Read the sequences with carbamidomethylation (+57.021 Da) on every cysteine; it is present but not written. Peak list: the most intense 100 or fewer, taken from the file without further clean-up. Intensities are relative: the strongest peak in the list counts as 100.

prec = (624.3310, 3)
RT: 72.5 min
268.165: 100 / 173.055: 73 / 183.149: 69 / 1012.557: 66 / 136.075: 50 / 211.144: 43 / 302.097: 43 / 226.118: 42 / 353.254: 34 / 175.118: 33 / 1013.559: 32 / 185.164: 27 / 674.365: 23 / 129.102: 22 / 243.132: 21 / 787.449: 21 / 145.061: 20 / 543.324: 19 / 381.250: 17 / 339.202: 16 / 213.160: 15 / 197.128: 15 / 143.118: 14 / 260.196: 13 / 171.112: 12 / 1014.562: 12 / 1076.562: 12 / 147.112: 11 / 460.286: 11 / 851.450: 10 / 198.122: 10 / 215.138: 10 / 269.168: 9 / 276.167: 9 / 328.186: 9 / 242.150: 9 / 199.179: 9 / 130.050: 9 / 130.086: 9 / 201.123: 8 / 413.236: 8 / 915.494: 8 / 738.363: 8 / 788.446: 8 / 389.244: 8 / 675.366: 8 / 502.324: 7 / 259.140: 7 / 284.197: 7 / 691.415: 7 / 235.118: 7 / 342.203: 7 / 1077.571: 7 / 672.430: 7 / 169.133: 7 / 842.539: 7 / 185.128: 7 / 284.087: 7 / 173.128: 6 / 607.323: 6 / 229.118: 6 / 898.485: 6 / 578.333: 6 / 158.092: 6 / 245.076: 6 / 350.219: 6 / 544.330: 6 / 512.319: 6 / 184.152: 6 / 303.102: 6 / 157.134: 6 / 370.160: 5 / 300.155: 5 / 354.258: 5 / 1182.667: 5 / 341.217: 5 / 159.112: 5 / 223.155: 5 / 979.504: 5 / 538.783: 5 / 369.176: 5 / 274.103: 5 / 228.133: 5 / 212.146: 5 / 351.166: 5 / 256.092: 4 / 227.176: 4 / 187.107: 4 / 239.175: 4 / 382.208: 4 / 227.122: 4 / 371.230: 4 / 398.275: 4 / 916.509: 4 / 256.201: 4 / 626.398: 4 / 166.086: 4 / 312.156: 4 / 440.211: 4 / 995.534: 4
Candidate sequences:
#1 GDELPLGIPQLMM(ox)ALTR: probable, 95%
Mods: oxidation on M13
Matched peaks: a2 145.061 | y1-NH3 158.092 | b2 173.055 | y1 175.118 | y2-NH3 259.140 | internal PLG 268.165 | internal PLG M+1 269.168 | a3 274.103 | y2 276.167 | b3-H2O 284.087 | internal LGI 284.197 | b3 302.097 | b3 M+1 303.102 | internal IPQ 339.202 | internal LPLG 381.250 | y4 460.286 | y9++ 538.783 | y5-CH4SO 543.324 | y5-CH4SO M+1 544.330 | y5 607.323 | y6-CH4SO 674.365 | y6-CH4SO M+1 675.366 | y6 738.363 | y7-CH4SO 787.449 | y7-CH4SO M+1 788.446 | y7 851.450 | y8 979.504 | y9-CH4SO 1012.557 | y9-CH4SO M+1 1013.559 | y9-CH4SO M+2 1014.562 | y9 1076.562 | y9 M+1 1077.571 | y11-CH4SO 1182.667

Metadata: Digestion of the proteins employed trypsin. Fragmentation was done with HCD.